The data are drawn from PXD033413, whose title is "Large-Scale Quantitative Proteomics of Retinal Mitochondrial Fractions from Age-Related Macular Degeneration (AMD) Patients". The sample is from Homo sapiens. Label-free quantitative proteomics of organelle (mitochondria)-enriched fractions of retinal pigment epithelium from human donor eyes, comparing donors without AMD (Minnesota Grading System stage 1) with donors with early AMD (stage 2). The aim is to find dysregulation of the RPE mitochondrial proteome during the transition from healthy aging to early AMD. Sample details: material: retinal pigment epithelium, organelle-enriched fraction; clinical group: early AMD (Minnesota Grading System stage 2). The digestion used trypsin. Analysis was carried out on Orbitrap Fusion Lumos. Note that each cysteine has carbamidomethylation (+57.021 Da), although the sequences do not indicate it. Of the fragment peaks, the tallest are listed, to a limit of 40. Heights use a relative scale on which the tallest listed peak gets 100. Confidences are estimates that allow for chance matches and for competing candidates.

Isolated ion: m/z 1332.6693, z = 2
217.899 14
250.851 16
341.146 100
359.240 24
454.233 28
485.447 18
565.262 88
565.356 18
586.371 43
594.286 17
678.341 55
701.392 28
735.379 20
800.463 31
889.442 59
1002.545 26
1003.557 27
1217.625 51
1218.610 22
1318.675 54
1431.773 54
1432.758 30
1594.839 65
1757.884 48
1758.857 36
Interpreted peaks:
ion	m/z
y3 +ALR	359.240
y5 +NL	586.371
y6 +D	701.392
y7 +V	800.463
y9 +AM	1002.545
y11 +SQ	1217.625
y12 +T	1318.675
y13 +L	1431.773
y14 +Y	1594.839
y15 +Y	1757.884
b5	565.262
b6 +L	678.341
b7 +G	735.379
b9-H2O	889.442
internal PQD	341.146
internal LPQD	454.233
Proposed peptide: [Gln->pyro-Glu]-QLPQDLGTAYYLTSQAMVDNLALR
Certainty: 0.99
Modified residues: cyclisation to pyroglutamate on the N-terminus
Elemental formula: C118H186N30O38S
Precursor mass error: -0.9 ppm
Protein match: Enoyl-CoA hydratase domain-containing protein 3, mitochondrial (ECHDC3, Q96DC8)
Location: 258-281
Species: Homo sapiens
Precursor neutral mass: 2663.324 Da
Stretches of unproven order: Q1-D5, T8-A9, S14-Q15, A16-M17, N20-L21, A22-R24